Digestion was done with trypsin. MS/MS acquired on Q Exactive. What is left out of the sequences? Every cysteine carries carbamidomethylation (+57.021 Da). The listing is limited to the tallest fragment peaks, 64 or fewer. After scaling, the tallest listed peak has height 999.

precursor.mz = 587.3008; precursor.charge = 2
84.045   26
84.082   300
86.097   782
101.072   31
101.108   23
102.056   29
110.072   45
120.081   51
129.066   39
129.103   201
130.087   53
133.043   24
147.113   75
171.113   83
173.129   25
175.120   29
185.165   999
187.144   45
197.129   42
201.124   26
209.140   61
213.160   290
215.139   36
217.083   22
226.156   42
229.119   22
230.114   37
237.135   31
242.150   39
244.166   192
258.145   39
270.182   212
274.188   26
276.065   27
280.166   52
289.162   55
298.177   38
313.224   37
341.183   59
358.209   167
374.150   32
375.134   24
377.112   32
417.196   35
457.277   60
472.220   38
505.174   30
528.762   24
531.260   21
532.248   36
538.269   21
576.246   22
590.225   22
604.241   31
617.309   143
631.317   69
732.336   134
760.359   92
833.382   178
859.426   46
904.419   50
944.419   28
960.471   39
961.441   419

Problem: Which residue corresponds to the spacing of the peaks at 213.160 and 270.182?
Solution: The difference is 57.022, which corresponds to glycine (G), residue mass 57.021.

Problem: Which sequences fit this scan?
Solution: VLGATDCVNPK
Est. probability: 0.99

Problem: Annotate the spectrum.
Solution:
- immonium K-NH3, 84.082
- immonium L/I, 86.097
- int GA-CO, 101.072
- immonium K, 101.108
- int GA, 129.066
- y1-H2O, 129.103
- y1-NH3, 130.087
- immonium C(cam), 133.043
- y1, 147.113
- int LG, 171.113
- a2, 185.165
- b2, 213.160
- int TD, 217.083
- y2-H2O, 226.156
- int GAT, 230.114
- int LGA, 242.150
- y2, 244.166
- b3, 270.182
- int DC, 276.065
- y3-NH3, 341.183
- y3, 358.209
- int CVN, 374.150
- int DCV, 375.134
- int TDC, 377.112
- y7++, 417.196
- y4, 457.277
- y9-H2O++, 472.220
- y10-H2O++, 528.762
- y5, 617.309
- y6, 732.336
- y7, 833.382
- y8, 904.419
- y9-NH3, 944.419
- y9, 961.441

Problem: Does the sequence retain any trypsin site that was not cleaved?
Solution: No missed cleavages.

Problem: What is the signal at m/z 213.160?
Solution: m/z 213.160 is b2: the first 2 residues (VL), charge 1+.

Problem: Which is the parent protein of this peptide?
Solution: Enoyl reductase (ER) domain-containing protein (A0A8P4G658), residues 268 to 278 (not unique: other genes encoding it, 1).